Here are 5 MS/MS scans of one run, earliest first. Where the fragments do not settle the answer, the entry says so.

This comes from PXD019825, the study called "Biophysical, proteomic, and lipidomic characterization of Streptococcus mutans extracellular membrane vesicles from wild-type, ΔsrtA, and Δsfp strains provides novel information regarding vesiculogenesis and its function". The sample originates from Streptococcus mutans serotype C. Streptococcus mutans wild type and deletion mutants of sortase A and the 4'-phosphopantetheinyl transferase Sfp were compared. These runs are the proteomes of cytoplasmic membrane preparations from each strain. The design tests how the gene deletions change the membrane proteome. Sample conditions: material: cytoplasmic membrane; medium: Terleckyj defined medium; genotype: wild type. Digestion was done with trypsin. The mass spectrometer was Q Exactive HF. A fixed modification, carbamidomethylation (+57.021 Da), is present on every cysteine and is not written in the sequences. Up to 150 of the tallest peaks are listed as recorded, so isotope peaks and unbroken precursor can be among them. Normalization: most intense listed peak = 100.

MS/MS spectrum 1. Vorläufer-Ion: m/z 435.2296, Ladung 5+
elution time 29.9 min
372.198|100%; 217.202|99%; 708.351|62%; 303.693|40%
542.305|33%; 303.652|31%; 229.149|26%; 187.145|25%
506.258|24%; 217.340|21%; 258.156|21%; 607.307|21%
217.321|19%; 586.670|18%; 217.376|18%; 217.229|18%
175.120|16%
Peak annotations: 175.120 = y1, 258.156 = b2, 372.198 = b3, 506.258 = y4, 542.305 = b5, 607.307 = y5, 708.351 = y6
Proposed sequence: TRNIGIMAHVDAGKTTTTER
Match confidence: fairly high, 90%
Calculated monoisotopic mass: 2171.1117 Da
Protein: Elongation factor G (fusA, Q8DVV4)
Residues whose order the peaks leave open: T1-R2, I4-G5, I6-K14, T17-E19

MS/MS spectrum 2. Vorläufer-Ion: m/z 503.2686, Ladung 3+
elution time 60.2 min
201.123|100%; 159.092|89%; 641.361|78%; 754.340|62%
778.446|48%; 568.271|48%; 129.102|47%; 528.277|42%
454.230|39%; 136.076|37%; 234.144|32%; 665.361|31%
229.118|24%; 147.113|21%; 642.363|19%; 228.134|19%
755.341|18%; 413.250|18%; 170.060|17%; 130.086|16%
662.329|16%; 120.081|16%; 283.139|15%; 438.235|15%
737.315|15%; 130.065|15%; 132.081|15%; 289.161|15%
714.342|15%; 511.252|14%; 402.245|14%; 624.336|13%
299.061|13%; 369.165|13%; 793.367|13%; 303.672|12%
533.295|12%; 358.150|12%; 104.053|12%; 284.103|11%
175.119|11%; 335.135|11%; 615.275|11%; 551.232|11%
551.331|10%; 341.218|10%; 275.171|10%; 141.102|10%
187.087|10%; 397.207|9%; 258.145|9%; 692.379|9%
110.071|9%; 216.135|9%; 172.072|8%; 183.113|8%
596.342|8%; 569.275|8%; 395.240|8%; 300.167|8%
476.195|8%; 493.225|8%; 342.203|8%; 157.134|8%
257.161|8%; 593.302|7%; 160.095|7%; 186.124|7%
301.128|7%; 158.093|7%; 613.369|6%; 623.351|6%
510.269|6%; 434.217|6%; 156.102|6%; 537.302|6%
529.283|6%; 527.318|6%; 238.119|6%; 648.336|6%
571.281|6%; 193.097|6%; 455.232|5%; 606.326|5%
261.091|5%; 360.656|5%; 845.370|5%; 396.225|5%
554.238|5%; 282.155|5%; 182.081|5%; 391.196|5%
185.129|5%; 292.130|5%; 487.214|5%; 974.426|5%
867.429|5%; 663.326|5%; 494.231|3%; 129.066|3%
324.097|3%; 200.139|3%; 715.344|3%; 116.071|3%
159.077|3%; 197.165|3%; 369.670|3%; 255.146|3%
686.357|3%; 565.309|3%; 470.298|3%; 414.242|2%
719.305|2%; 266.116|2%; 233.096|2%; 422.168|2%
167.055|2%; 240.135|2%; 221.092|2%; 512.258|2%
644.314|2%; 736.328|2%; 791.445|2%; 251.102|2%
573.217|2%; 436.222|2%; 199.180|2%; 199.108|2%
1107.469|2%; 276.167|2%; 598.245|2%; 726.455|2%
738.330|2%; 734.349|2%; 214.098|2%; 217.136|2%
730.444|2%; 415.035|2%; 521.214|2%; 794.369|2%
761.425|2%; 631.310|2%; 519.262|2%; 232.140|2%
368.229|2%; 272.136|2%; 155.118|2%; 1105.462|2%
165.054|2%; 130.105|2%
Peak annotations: 129.102 = y1-H2O, 130.086 = y1-NH3, 130.105 = y1-H2O 13C, 136.076 = immonium Y, 147.113 = y1, 159.092 = immonium W, 160.095 = immonium W 13C, 172.072 = b2, 193.097 = internal-GY-CO, 199.108 = y3²⁺, 201.123 = internal-ID-CO, 216.135 = y2-H2O, 217.136 = y2-H2O 13C, 221.092 = internal-GY, 229.118 = internal-ID, 234.144 = y2, 251.102 = internal-YS, 282.155 = b3-H2O, 283.139 = b3-NH3, 300.167 = b3, 301.128 = internal-WN, 335.135 = internal-NGY, 342.203 = internal-IDL, 358.150 = internal-WNG, 369.165 = y6-NH3²⁺, 369.670 = y6-NH3²⁺ 13C, 395.240 = b4-H2O, 396.225 = b4-NH3, 397.207 = y3, 413.250 = b4, 422.168 = internal-NGYS, 434.217 = y7²⁺, 436.222 = y4-H2O, 454.230 = y4, 455.232 = y4 13C, 470.298 = internal-KIDL, 510.269 = b5-H2O, 511.252 = b5-NH3, 512.258 = b5-NH3 13C, 521.214 = internal-WNGY, 528.277 = b5, 529.283 = b5 13C, 568.271 = y5, 569.275 = y5 13C, 613.369 = a6, 623.351 = b6-H2O, 624.336 = b6-NH3, 641.361 = b6, 642.363 = b6 13C, 737.315 = y6-NH3, 867.429 = y7
Proposed sequence: NGKIDLIWNGYSK
Match confidence: high, 99%
Calculated monoisotopic mass: 1506.7831 Da
Protein: Amino acid ABC transporter substrate-binding protein (IGS65_002410, A0AAX1K3R8)
Residues whose order the peaks leave open: N1-G2, I7-W8
Likely interfering peptide: KGEGDQVMEMLGGR/3 at m/z 502.91, with 175.119 = y1, 186.124 = b2, 232.140 = y2, 289.161 = y3, 402.245 = y4, 487.214 = b5, 615.275 = b6, 662.329 = y6, 714.342 = b7, 793.367 = y7, 974.426 = b9, 1105.462 = b10

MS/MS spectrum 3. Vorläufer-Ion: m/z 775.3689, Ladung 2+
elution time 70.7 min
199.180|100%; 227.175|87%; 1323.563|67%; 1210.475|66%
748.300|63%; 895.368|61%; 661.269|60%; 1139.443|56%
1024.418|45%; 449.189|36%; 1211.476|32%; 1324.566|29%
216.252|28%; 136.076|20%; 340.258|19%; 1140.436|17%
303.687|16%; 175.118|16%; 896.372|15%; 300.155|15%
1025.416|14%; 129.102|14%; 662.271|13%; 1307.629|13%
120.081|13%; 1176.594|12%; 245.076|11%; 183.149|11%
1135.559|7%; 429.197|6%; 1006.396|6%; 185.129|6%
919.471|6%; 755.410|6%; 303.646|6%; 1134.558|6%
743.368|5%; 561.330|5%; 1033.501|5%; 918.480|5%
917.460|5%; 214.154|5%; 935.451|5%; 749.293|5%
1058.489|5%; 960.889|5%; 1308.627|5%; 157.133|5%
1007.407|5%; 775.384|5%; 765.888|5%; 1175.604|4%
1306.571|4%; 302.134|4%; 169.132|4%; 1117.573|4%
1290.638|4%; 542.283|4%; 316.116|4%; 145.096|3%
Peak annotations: 120.081 = immonium F, 157.133 = internal-LA-CO, 175.118 = y1, 185.129 = internal-LA, 199.180 = a2, 227.175 = b2, 245.076 = internal-DE, 300.155 = internal-LAD, 316.116 = internal-ADE, 340.258 = b3, 429.197 = internal-LADE, 449.189 = y3, 661.269 = y5, 662.271 = y5 13C, 748.300 = y6, 895.368 = y7, 896.372 = y7 13C, 1006.396 = y8-H2O, 1007.407 = y8-H2O 13C, 1024.418 = y8, 1025.416 = y8 13C, 1139.443 = y9, 1210.475 = y10, 1211.476 = y10 13C, 1323.563 = y11, 1324.566 = y11 13C
Proposed sequence: IILADEFSPDNCR
Match confidence: high, 99%
Calculated monoisotopic mass: 1548.7242 Da
Protein: Phosphoribosylaminoimidazole-succinocarboxamide synthase (purC, Q8DWL6)
Residues whose order the peaks leave open: P9-D10, N11-C12

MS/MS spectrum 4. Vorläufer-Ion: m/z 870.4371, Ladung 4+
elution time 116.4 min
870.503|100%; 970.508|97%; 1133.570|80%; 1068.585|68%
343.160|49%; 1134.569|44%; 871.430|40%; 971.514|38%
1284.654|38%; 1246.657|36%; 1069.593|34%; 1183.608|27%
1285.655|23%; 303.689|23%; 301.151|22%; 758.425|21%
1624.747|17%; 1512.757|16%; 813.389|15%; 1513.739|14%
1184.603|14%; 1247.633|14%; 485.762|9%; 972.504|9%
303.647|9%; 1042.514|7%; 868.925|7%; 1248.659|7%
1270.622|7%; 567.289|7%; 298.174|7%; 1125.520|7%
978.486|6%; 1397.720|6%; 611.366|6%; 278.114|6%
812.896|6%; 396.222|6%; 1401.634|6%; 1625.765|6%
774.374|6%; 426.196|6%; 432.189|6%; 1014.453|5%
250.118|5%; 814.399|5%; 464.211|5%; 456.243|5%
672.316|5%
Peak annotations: 250.118 = internal-NY-CO, 278.114 = internal-NY, 301.151 = b3, 343.160 = internal-DLN, 456.243 = internal-IDLN, 464.211 = b4, 485.762 = y8²⁺, 567.289 = y9²⁺, 611.366 = y5, 758.425 = y6, 970.508 = y8, 971.514 = y8 13C, 978.486 = b9, 1133.570 = y9, 1134.569 = y9 13C, 1246.657 = y10
Proposed sequence: SVNYTATQLENTIDLNGNGNLIYPDFHVSIR
Match confidence: fairly high, 90%
Calculated monoisotopic mass: 3477.7165 Da
Protein: Gfo/Idh/MocA family oxidoreductase (IGS65_001655, A0AAX1K433)
Residues whose order the peaks leave open: S1-N3, T5-L9, E10-L21, P24-D25, H27-R31

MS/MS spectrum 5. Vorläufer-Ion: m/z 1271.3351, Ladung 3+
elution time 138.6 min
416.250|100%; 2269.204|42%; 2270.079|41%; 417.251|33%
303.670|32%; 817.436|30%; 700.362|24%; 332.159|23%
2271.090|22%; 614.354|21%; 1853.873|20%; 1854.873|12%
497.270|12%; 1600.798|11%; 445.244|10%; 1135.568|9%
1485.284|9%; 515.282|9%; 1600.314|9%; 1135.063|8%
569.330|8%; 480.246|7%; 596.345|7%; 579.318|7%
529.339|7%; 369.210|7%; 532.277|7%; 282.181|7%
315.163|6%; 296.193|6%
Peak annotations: 282.181 = b3-H2O, 332.159 = internal-PAY, 369.210 = b4-H2O, 416.250 = y4, 417.251 = y4 13C, 445.244 = internal-LPAY, 529.339 = y5, 532.277 = internal-PAYIS, 596.345 = b6-H2O, 614.354 = b6, 1135.063 = y19²⁺, 1135.568 = y19²⁺ 13C, 1485.284 = b27²⁺
Proposed sequence: VTVSNLPAYISSVVIPVWTDKNNQDDIQWIPATK
Match confidence: low, 60%
Other candidates: other, low, 40%